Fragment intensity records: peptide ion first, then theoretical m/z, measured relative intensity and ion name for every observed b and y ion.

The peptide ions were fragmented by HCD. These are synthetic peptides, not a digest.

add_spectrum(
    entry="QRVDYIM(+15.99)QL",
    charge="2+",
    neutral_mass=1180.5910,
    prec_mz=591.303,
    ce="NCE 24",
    peak_mz=[775.41, 922.45, 461.73, 260.16, 407.20, 525.76, 662.33, 1050.50, 499.26, 388.21, 285.17, 520.28, 132.10, 384.24, 683.34, 897.44],
    relInt=[100, 92, 45, 36, 36, 32, 27, 12, 11, 8, 5, 5, 4, 3, 2, 2],
    assignment=["b6", "b7", "b7^2", "y2", "y3", "b8^2", "b5", "b8", "b4", "b6^2", "b2", "y4", "y1", "b3", "y5", "y7"]
)

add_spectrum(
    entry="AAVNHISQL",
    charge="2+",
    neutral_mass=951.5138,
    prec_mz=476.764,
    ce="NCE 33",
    peak_mz=[143.08, 493.25, 132.10, 606.34, 693.37, 242.15, 821.43, 810.45, 711.38, 597.34, 347.19, 881.48, 260.16, 356.19, 460.28, 303.67],
    relInt=[100, 90, 73, 72, 58, 51, 30, 25, 20, 14, 13, 10, 9, 4, 3, 2],
    assignment=["b2", "b5", "y1", "b6", "b7", "b3", "b8", "y7", "y6", "y5", "y3", "y8", "y2", "b4", "y4", "b6^2"]
)

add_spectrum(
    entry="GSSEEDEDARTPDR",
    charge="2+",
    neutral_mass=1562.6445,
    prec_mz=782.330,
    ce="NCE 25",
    peak_mz=[480.23, 715.38, 175.12, 849.27, 1389.54, 537.74, 602.27, 488.25, 387.20, 605.20, 710.30, 734.25, 830.41],
    relInt=[100, 74, 68, 54, 46, 32, 26, 18, 15, 13, 7, 6, 6],
    assignment=["y8^2", "y6", "y1", "b8", "b13", "y9^2", "y10^2", "y4", "y3", "b6", "y12^2", "b7", "y7"]
)

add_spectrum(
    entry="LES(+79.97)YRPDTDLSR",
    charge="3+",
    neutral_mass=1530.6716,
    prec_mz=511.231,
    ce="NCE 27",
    peak_mz=[645.28, 561.78, 243.13, 803.39, 375.24, 591.31, 709.80, 480.25, 490.26, 175.12, 365.15, 402.20, 262.15, 410.13, 706.34],
    relInt=[100, 79, 62, 35, 29, 29, 28, 26, 14, 11, 11, 11, 6, 5, 5],
    assignment=["y10^2", "y9^2", "b2", "y7", "y3", "y5", "y11^2", "y8^2", "y4", "y1", "b5^2", "y7^2", "y2", "b3", "y6"]
)

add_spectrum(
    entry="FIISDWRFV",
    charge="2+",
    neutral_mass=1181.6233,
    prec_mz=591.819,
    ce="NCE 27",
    peak_mz=[922.48, 809.39, 261.16, 607.34, 722.36, 461.74, 374.24, 1035.56, 421.26, 918.48, 265.15, 461.28],
    relInt=[100, 55, 48, 23, 12, 6, 5, 4, 2, 2, 1, 1],
    assignment=["y7", "y6", "b2", "y4", "y5", "y7^2", "b3", "y8", "y3", "b7", "y2", "b4"]
)

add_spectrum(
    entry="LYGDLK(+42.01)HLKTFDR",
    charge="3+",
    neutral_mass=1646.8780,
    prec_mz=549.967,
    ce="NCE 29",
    peak_mz=[686.37, 767.90, 600.35, 277.15, 657.86, 916.50, 175.12, 538.26, 543.81, 666.36, 779.44, 458.75],
    relInt=[100, 50, 12, 5, 5, 5, 4, 4, 4, 4, 4, 2],
    assignment=["y11^2", "y12^2", "y9^2", "b2", "y10^2", "y7", "y1", "y4", "y8^2", "y5", "y6", "y7^2"]
)

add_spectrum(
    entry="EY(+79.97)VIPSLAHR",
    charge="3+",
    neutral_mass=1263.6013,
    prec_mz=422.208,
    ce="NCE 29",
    peak_mz=[383.21, 583.33, 175.12, 496.30, 340.70, 472.15, 585.23, 680.38, 312.18, 192.11, 248.65, 373.08, 156.59],
    relInt=[100, 68, 59, 58, 51, 39, 39, 32, 29, 10, 8, 7, 5],
    assignment=["y3", "y5", "y1", "y4", "y6^2", "b3", "b4", "y6", "y2", "y3^2", "y4^2", "b2", "y2^2"]
)

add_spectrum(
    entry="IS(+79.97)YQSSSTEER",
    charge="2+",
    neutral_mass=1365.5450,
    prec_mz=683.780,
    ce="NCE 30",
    peak_mz=[795.35, 923.41, 708.32, 621.28, 1086.47, 304.16, 534.25, 175.12, 281.09, 433.20, 462.21, 1253.47],
    relInt=[100, 37, 36, 16, 15, 9, 8, 7, 6, 6, 5, 4],
    assignment=["y7", "y8", "y6", "y5", "y9", "y2", "y4", "y1", "b2", "y3", "y8^2", "y10"]
)